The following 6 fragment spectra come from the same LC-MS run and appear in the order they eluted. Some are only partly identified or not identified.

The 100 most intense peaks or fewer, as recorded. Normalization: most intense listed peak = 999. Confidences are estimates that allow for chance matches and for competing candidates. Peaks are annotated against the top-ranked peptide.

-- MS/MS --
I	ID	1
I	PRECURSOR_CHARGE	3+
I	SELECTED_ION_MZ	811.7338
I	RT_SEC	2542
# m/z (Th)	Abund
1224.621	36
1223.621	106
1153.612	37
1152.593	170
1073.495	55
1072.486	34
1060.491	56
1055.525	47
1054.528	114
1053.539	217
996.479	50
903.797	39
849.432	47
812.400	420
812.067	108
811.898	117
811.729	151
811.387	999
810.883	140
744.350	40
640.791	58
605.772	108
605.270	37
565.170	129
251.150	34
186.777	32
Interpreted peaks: none made
Candidate peptides: unidentified

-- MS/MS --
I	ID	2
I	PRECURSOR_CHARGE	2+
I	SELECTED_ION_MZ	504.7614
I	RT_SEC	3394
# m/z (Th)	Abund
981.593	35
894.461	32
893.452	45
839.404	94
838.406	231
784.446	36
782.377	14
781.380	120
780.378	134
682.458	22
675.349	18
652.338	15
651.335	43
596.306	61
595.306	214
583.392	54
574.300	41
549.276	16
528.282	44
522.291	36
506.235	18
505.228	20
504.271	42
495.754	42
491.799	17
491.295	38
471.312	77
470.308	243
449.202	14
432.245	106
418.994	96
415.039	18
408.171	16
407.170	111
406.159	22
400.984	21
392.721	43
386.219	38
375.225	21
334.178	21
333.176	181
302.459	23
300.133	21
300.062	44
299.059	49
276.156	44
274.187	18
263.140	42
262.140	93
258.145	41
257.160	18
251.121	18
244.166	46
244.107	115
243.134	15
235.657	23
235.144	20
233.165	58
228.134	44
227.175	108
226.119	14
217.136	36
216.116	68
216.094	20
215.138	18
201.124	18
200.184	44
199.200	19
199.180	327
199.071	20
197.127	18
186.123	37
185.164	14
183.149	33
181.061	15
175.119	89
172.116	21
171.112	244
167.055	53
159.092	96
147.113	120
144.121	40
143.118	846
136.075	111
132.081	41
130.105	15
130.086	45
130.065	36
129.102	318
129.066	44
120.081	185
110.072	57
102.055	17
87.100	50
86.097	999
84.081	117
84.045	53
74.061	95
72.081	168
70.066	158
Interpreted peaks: none made
Candidate peptides: none found

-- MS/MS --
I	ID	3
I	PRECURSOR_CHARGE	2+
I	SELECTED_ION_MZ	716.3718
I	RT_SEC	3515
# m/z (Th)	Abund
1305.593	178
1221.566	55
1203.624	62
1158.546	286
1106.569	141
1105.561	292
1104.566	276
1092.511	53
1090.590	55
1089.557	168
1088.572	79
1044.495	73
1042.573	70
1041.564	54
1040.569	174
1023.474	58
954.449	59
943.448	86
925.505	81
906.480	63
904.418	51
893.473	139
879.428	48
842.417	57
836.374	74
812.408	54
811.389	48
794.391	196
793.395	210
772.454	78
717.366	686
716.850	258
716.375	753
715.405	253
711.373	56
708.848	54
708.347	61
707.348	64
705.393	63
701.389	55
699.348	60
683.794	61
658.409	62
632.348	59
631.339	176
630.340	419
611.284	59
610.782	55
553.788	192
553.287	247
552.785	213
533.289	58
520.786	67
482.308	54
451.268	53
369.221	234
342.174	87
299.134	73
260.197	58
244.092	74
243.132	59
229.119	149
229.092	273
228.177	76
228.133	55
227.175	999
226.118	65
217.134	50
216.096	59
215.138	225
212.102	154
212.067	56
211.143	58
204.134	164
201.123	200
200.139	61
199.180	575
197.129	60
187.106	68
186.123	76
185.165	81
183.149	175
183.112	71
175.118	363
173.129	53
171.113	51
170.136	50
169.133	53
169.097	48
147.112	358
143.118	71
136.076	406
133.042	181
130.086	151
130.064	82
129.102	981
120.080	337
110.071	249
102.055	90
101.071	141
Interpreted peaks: none made
Candidate peptides: no peptide assigned

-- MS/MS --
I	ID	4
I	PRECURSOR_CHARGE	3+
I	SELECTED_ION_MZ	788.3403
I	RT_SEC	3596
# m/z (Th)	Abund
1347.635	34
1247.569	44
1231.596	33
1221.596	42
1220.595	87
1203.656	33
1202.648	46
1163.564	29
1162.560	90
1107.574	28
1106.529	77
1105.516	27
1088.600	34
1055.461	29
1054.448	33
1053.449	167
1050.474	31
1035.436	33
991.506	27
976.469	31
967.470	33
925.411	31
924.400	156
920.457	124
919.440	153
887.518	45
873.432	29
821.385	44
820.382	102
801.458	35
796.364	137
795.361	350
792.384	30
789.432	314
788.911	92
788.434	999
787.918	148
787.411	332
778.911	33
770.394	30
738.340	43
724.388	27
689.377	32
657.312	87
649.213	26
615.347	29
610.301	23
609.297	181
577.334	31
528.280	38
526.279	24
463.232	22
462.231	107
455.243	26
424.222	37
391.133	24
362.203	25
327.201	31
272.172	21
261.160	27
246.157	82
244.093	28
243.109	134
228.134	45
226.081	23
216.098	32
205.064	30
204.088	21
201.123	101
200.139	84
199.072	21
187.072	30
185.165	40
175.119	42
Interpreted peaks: none made
Candidate peptides: no confident match

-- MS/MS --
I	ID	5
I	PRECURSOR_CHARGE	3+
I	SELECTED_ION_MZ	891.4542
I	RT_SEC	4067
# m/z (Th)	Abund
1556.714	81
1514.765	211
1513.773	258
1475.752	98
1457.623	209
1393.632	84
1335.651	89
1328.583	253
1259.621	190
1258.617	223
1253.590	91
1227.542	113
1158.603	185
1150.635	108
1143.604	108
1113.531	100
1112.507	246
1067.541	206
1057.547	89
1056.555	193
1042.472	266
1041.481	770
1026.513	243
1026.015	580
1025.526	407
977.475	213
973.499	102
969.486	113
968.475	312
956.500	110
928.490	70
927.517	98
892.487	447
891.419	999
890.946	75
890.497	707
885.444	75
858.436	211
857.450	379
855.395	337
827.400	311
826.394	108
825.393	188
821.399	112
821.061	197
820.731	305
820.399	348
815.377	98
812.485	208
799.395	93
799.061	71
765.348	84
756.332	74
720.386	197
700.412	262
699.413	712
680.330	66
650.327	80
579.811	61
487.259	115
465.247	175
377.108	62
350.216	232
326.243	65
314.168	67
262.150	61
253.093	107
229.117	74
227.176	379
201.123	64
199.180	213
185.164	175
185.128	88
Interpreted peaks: none made
Candidate peptides: none found
Several fragments fit a peptide of similar m/z: VIHDNFEIVEGLM[Oxidation]TTVHATTATQK [z=3] - b3+ 350.216, b4+ 465.247, y7+ 720.386, b7+ 855.395, y8+ 857.450, y14+ 1475.752

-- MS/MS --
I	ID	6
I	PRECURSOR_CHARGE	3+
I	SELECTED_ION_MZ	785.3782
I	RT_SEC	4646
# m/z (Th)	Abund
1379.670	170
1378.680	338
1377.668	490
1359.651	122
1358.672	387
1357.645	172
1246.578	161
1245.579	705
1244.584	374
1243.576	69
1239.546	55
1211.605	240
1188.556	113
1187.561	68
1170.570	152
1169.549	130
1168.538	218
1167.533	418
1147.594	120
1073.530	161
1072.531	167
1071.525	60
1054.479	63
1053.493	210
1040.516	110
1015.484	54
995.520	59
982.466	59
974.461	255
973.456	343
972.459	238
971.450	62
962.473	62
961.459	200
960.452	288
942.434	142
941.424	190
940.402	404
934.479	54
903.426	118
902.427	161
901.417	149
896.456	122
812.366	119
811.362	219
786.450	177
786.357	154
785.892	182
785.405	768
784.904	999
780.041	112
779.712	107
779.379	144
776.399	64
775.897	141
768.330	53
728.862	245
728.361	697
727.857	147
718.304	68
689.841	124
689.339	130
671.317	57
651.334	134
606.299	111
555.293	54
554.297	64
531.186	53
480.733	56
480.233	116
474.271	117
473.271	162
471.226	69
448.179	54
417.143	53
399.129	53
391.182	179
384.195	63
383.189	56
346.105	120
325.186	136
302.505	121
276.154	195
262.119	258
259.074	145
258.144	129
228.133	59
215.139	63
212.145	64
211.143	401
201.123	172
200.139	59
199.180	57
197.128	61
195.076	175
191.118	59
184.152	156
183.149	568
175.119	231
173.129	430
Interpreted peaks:
- y2+ +EK, 276.154
- y3+ +D, 391.182
- y5+ +FI, 651.334
- y6+ +C[Carbamidomethyl], 811.362
- y7+ +E, 940.402
- y8+ +I, 1053.493
- y9+ +N, 1167.533
- y11+ +PI, 1377.668
- y11++, 689.339
- b17++, 982.466
- y2-H2O+, 258.144
- y11-H2O+, 1359.651
- b2-NH3+, 259.074
- b3-NH3+, 346.105
- b4-NH3+, 417.143
- b5-NH3+, 531.186
- b9-NH3+, 960.452
- b9-H2O++, 480.233
- b11-NH3+, 1170.570
- parent-H2O+++, 779.379
- int. PIN, 325.186
- b9-H2O++ M+1, 480.733
- y11++ M+1, 689.841
- parent-H2O+++ M+1, 779.712
- parent-H2O+++ M+2, 780.041
- y6+ M+1, 812.366
- b9-NH3+ M+1, 961.459
- y9+ M+1, 1168.538
- y9+ M+2, 1169.549
- y11+ M+1, 1378.680
Candidate peptides:
1. QM[Oxidation]SANSTKLPINIEC[Carbamidomethyl]FIDEK (0.90)

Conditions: Species sampled: Nasonia vitripennis. Digest: trypsin. The spectra were recorded on Q Exactive HF.